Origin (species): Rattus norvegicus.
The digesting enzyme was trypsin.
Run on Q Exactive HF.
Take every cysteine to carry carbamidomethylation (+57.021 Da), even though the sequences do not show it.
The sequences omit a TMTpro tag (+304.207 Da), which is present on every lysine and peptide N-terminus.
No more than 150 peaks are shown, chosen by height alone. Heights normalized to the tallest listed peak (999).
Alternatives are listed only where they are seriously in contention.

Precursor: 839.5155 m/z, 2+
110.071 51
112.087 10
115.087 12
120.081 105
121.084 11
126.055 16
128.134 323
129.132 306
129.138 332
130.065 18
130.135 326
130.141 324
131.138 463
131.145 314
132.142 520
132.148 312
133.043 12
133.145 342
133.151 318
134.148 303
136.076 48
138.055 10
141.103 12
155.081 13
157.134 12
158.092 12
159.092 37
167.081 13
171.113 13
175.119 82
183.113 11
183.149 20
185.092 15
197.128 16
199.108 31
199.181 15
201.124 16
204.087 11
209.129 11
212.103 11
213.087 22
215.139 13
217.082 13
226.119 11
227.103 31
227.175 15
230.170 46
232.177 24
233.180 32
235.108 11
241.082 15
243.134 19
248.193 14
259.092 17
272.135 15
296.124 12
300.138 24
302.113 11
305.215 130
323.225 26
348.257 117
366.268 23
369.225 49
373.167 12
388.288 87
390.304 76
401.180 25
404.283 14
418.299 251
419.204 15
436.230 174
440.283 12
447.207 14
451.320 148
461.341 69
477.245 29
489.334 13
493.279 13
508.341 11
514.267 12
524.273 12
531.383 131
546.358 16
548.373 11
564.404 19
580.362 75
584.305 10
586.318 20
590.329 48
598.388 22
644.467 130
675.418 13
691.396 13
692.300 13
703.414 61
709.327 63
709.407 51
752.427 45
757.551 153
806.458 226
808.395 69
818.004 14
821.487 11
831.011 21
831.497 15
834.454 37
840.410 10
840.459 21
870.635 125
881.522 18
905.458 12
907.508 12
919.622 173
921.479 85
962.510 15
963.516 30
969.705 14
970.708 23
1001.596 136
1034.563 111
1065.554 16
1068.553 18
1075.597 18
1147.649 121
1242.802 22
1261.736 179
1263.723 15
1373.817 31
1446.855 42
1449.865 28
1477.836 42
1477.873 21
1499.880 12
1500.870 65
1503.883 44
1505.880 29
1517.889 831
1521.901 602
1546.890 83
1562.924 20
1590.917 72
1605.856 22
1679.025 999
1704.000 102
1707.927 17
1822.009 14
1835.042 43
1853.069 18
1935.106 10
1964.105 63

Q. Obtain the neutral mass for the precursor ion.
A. Applying (m/z − 1.00728) × 2 yields 1677.016 Da.

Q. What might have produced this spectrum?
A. LLLLLVGTDFNR
Confidence: 99%
Other contenders: nothing close

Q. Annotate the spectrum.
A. 175.119 (y1) | 436.230 (y3) | 709.327 (y6) | 808.395 (y7) | 921.479 (y8) | 1034.563 (y9) | 1147.649 (y10) | 418.299 (b1) | 531.383 (b2) | 644.467 (b3) | 757.551 (b4) | 870.635 (b5) | 969.705 (b6) | 1242.802 (b9) | 158.092 (y1-17) | 272.135 (y2-17) | 419.204 (y3-17) | 692.300 (y6-17) | 390.304 (a1) | 112.087 (imm(R-17)) | 120.081 (imm(F)) | 305.215 (cleaved tag) | 128.134 (reporter) | 129.132 (reporter) | 129.138 (reporter) | 130.135 (reporter) | 130.141 (reporter) | 131.138 (reporter) | 131.145 (reporter) | 132.142 (reporter) | 132.148 (reporter) | 133.145 (reporter) | 133.151 (reporter) | 134.148 (reporter) | 121.084 (imm(F) iso1)

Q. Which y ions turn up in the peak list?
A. y1, y3, y6, y7, y8, y9 and y10.

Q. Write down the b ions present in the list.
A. b1, b2, b3, b4, b5, b6 and b9.